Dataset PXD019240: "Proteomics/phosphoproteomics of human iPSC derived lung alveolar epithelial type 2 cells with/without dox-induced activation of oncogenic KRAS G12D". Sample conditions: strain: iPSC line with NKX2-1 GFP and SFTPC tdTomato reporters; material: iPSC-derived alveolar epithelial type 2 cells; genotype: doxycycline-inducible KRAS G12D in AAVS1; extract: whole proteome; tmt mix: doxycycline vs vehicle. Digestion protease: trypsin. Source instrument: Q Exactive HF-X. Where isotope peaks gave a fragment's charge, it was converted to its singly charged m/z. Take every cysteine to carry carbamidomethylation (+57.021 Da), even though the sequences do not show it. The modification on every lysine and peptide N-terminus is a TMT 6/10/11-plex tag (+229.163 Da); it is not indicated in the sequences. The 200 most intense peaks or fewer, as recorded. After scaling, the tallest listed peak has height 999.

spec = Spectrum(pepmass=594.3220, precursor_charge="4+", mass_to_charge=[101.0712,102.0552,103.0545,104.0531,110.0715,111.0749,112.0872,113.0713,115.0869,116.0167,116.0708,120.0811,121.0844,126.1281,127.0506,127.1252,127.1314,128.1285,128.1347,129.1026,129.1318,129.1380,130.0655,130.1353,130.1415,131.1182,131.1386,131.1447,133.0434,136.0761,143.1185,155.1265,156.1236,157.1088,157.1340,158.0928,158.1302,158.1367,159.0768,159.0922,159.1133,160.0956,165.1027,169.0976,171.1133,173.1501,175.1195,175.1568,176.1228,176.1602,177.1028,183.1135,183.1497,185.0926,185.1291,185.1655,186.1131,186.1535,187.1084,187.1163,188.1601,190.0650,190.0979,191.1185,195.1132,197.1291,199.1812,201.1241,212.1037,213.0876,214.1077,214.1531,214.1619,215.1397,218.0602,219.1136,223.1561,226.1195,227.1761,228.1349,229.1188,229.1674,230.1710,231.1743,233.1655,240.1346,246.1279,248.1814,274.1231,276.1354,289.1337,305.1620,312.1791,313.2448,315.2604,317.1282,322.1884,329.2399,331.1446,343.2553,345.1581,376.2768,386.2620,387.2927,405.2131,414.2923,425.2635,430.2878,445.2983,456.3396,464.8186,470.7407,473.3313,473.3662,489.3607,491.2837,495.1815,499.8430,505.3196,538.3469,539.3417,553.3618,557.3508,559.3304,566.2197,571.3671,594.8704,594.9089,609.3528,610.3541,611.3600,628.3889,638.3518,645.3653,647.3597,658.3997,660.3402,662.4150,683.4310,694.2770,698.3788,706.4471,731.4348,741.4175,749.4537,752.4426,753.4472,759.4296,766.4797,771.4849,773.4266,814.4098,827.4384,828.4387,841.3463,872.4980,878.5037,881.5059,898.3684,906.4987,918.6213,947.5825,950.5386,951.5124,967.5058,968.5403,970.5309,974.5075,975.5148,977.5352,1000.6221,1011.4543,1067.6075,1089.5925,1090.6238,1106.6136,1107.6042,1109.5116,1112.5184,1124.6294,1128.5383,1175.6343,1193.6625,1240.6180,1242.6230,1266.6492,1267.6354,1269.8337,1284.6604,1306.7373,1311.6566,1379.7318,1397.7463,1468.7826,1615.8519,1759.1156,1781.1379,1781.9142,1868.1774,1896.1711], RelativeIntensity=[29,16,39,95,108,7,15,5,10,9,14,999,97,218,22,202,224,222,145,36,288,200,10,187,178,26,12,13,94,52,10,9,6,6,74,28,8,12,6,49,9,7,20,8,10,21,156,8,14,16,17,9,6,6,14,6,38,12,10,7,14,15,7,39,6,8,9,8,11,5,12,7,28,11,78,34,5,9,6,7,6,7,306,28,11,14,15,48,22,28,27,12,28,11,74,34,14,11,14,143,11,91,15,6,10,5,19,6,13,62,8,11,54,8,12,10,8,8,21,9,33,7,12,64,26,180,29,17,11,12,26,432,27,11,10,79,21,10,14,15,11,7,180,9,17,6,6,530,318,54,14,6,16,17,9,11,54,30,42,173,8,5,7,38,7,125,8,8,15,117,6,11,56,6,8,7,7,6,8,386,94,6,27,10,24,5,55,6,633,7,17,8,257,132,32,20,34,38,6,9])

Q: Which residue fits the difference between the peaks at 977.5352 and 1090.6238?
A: Here the gap is 113.0886, a match for leucine or isoleucine (L/I) with its residue mass of 113.0841.

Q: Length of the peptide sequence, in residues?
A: Residues: 17.

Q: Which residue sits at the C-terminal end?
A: The residue is arginine (R).

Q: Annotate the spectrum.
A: 175.1195 (y(1) +R), 322.1884 (y(2) +F), 766.4797 (y(4) +SK), 881.5059 (y(5) +D), 968.5403 (y(6) +S), 1067.6075 (y(7) +V), 1124.6294 (y(8) +G), 1284.6604 (y(9) +C), 1397.7463 (y(10) +I), 1468.7826 (y(11) +A), 1615.8519 (y(12) +F), 343.2553 (b(1) +I), 456.3396 (b(2) +L), 571.3671 (b(3) +D), 628.3889 (b(4) +G), 759.4296 (b(5) +M), 906.4987 (b(6) +F), 977.5352 (b(7) +A), 1090.6238 (b(8) +I), 157.1088 (y(1)-H2O), 158.0928 (y(1)-NH3), 305.1620 (y(2)-NH3), 662.4150 (y(3)-NH3), 749.4537 (y(4)-NH3), 951.5124 (y(6)-NH3), 1106.6136 (y(8)-H2O), 1266.6492 (y(9)-H2O), 1267.6354 (y(9)-NH3), 1379.7318 (y(10)-H2O), 553.3618 (b(3)-H2O), 741.4175 (b(5)-H2O), 315.2604 (a(1)), 731.4348 (a(5)), 878.5037 (a(6)), 157.1340 (int. AI-CO), 159.1133 (int. VS-CO), 169.0976 (int. VS-H2O), 185.1291 (int. AI), 187.1084 (int. VS), 190.0650 (int. CG-CO), 191.1185 (int. FA-CO), 201.1241 (int. LD-CO), 218.0602 (int. CG), 219.1136 (int. FA), 229.1188 (int. LD), 246.1279 (int. IC-CO), 274.1231 (int. IC), 317.1282 (int. CGV), 331.1446 (int. ICG), 345.1581 (int. AIC), 445.2983 (int. SK), 647.3597 (int. SDSK), 104.0531 (imm(M)), 112.0872 (imm(R-NH3)), 120.0811 (imm(F)), 133.0434 (imm(C(cam))), 230.1710 (cleaved tag), 126.1281 (reporter), 127.1252 (reporter), 127.1314 (reporter), 128.1285 (reporter), 128.1347 (reporter), 129.1318 (reporter), 129.1380 (reporter), 130.1353 (reporter), 130.1415 (reporter), 131.1386 (reporter), 131.1447 (reporter), 121.0844 (imm(F) 13C), 158.1367 (int. AI-CO 13C), 176.1228 (y(1) 13C), 231.1743 (cleaved tag 13C)

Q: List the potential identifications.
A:
  ILDGMFAICGVSDSKFR (confidence 99%)

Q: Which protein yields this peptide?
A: Histidine--tRNA ligase, cytoplasmic (HARS1, P12081), residues 216 to 232.

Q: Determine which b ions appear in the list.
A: b1, b2, b3, b4, b5, b6, b7 and b8.